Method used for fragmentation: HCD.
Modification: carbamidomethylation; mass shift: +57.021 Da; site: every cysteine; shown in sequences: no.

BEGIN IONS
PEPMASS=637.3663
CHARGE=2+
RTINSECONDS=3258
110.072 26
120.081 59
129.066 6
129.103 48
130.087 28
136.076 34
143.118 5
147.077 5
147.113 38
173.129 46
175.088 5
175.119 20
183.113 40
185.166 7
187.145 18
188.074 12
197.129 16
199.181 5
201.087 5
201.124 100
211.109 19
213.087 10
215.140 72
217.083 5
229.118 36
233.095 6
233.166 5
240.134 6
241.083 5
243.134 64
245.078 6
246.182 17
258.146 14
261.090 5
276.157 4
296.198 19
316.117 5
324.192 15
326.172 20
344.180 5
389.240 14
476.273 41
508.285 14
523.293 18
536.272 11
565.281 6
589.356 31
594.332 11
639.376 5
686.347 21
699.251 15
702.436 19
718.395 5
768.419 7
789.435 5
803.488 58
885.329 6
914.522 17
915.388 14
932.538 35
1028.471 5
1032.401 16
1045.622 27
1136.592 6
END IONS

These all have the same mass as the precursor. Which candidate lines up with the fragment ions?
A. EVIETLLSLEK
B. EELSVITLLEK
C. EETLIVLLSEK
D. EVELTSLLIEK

It is A, EVIETLLSLEK. Number of matched b and y ions: 10 for A, 3 for B, 4 for C and 7 for D.

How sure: confident
Peak identities:
129.103,y1-H2O
130.087,y1-NH3
147.113,y1
201.124,a2
211.109,b2-H2O
229.118,b2
258.146,y2-H2O
276.157,y2
324.192,b3-H2O
326.172,int. IET-H2O
344.180,int. IET
389.240,y3
476.273,y4
589.356,y5
702.436,y6
803.488,y7
914.522,y8-H2O
932.538,y8
1045.622,y9